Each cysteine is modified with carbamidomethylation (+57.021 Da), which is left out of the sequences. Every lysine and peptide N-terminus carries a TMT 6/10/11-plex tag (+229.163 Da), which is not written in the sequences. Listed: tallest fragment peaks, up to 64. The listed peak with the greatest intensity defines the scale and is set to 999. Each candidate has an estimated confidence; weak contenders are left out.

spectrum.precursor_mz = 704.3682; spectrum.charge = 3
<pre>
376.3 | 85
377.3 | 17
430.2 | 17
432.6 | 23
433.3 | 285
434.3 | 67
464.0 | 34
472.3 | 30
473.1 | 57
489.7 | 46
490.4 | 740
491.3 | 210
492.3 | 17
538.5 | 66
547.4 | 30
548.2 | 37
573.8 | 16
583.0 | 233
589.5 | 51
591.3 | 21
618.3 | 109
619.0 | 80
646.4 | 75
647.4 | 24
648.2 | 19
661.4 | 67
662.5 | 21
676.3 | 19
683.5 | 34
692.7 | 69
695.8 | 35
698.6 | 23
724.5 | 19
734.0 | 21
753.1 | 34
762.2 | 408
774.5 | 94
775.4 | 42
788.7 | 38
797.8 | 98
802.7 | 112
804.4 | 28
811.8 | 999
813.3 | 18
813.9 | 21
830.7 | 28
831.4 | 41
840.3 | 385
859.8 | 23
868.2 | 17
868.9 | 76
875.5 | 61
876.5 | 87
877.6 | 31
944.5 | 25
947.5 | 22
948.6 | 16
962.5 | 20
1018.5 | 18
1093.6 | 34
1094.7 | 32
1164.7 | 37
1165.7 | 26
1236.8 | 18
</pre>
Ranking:
* CSALLTSMAADDGVGGK (0.99)
Elemental formula: C82[13C]8H153N21[15N]2O30S2 | Calculated monoisotopic mass: 2110.0804 Da | Bonds covered: 13 of 16 | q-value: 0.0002 | Taxon: Paratrimastix pyriformis | Order not shown by the fragments: C1-A3
Peaks accounted for:
<pre>
376.3 | 85 <y1>
377.3 | 17 <y1 13C>
430.2 | 17 <?>
432.6 | 23 <?>
433.3 | 285 <y2>
434.3 | 67 <y2 13C>
464.0 | 34 <?>
472.3 | 30 <?>
473.1 | 57 <?>
489.7 | 46 <?>
490.4 | 740 <y3>
491.3 | 210 <y3 13C>
492.3 | 17 <?>
538.5 | 66 <?>
547.4 | 30 <b8^2>
548.2 | 37 <b3>
573.8 | 16 <?>
583.0 | 233 <b9^2>
589.5 | 51 <y4>
591.3 | 21 <?>
618.3 | 109 <b10^2>
619.0 | 80 <y11^2>
646.4 | 75 <y5>
647.4 | 24 <y5 13C>
648.2 | 19 <?>
661.4 | 67 <b4>
662.5 | 21 <b4 13C>
676.3 | 19 <?>
683.5 | 34 <?>
692.7 | 69 <?>
695.8 | 35 <?>
698.6 | 23 <?>
724.5 | 19 <?>
734.0 | 21 <?>
753.1 | 34 <?>
762.2 | 408 <b13^2>
774.5 | 94 <b5>
775.4 | 42 <b5 13C>
788.7 | 38 <?>
797.8 | 98 <?>
802.7 | 112 <b14-H2O^2>
804.4 | 28 <?>
811.8 | 999 <b14^2>
813.3 | 18 <?>
813.9 | 21 <?>
830.7 | 28 <?>
831.4 | 41 <?>
840.3 | 385 <b15^2>
859.8 | 23 <?>
868.2 | 17 <?>
868.9 | 76 <?>
875.5 | 61 <b6>
876.5 | 87 <y7>
877.6 | 31 <y7 13C>
944.5 | 25 <?>
947.5 | 22 <y8>
948.6 | 16 <y8 13C>
962.5 | 20 <b7>
1018.5 | 18 <y9>
1093.6 | 34 <b8>
1094.7 | 32 <?>
1164.7 | 37 <b9>
1165.7 | 26 <b9 13C>
1236.8 | 18 <?>
</pre>

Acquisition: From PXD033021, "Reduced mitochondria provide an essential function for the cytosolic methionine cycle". This one is from Paratrimastix pyriformis. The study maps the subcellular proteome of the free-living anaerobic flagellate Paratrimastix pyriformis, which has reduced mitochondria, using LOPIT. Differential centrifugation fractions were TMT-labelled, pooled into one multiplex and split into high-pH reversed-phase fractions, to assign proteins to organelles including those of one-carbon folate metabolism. Sample details: material: cells; tmt channels: differential centrifugation subcellular fractions (LOPIT). Proteolytic enzyme: trypsin. Fragmentation was carried out by CID, with Orbitrap Fusion as the instrument. Fragment tolerance: 0.5 m/z.